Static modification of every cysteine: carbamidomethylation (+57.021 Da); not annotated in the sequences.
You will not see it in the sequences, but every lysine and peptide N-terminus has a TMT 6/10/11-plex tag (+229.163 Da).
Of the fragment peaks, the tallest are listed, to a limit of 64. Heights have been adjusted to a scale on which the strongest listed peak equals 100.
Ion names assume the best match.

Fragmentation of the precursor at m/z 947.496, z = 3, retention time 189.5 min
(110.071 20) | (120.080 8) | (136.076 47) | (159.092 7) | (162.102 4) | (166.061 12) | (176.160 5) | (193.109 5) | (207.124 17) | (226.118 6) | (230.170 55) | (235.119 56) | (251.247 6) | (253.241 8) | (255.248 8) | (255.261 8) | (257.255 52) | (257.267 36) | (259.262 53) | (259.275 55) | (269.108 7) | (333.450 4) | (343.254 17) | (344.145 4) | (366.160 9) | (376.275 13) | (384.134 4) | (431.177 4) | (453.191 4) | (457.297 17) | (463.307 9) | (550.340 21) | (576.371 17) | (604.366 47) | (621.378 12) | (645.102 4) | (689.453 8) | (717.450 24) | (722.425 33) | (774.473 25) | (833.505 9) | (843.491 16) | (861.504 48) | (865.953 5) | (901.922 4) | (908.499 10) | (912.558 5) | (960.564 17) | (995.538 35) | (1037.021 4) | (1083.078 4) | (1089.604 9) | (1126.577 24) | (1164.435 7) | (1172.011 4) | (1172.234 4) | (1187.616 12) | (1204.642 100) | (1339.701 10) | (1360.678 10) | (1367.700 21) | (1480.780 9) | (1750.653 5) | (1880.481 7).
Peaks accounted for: 110.071: immonium H; 120.080: immonium F; 136.076: immonium Y; 159.092: immonium W; 207.124: int(PH-CO); 230.170: tag ion; 235.119: int(PH); 269.108: int(HM); 343.254: b1; 344.145: int(VED); 366.160: int(PHM); 376.275: y1; 431.177: int(SVED); 453.191: int(PHMS); 457.297: b2; 576.371: a3; 604.366: b3; 689.453: a4; 717.450: b4; 774.473: b5; 833.505: a6; 843.491: b6-H2O; 861.504: b6; 908.499: y6; 960.564: b7; 995.538: y7; 1089.604: b8; 1126.577: y8; 1187.616: b9-NH3; 1204.642: b9; 1339.701: a10; 1360.678: y10; 1367.700: b10; 1480.780: b11
Candidate: LNFLGSVEDYIPHMSW(ox)TASAK, 0.85; else LNFLGSVEDYIPHM(ox)SWTASAK, 0.10
Positional isomers that this scan does not fully resolve.
Order not fixed by the main ion series: P12-H13, W16-A20

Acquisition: The sample derives from Mytilus galloprovincialis. Conditions of this sample: material: oocytes; multiplexed conditions: seawater control, DMSO 1.5 M, ethylene glycol 1.5 M, each cryoprotectant with flash freezing or monitored slow freezing; fraction: 8. Proteins were digested with trypsin. MS used: LTQ Orbitrap Elite.